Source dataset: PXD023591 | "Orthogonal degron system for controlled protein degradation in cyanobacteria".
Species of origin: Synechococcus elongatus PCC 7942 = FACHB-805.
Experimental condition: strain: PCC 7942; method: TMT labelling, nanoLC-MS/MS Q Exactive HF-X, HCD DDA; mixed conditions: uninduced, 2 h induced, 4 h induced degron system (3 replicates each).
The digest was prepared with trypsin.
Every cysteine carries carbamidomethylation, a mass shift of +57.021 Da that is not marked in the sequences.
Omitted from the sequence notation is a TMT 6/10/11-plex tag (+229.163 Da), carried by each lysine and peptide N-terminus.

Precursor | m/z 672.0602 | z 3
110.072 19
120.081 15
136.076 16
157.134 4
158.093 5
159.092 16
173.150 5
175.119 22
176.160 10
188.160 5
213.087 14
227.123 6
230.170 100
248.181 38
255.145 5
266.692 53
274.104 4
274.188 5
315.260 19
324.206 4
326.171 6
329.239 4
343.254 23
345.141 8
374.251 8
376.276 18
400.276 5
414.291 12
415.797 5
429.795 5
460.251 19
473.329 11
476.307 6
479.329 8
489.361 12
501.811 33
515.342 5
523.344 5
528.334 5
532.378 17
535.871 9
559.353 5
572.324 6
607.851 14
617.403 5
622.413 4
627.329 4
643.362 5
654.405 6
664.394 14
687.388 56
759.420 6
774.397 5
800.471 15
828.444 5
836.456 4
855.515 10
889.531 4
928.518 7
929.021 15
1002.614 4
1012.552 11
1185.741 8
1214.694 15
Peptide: IATGDIPDILEDKR (very strong)
Mods: only the fixed ones | Formula: C83[13C]8H154N20[15N]2O28 | Calculated monoisotopic mass: 2013.1512 Da | Backbone bonds with an ion: 10 of 13
Peak labels:
whole tag 230.170
b5+ 687.388
y2++ 266.692
y6++ 501.811
b1+ 343.254
y1+ 175.119
a1+ 315.260
y2+ 532.378
y8+ 1214.694
b6+ 800.471
y8++ 607.851
int. PD 213.087
y9++ 664.394
b2+ 414.291
b8+ 1012.552
int. ATGD 345.141
y4-NH3+ 759.420
int. DIP 326.171
b3+ 515.342
y1-NH3+ 158.093
int. TGD 274.104
y13++ 836.456
y6+ 1002.614
y3++ 324.206
y5+ 889.531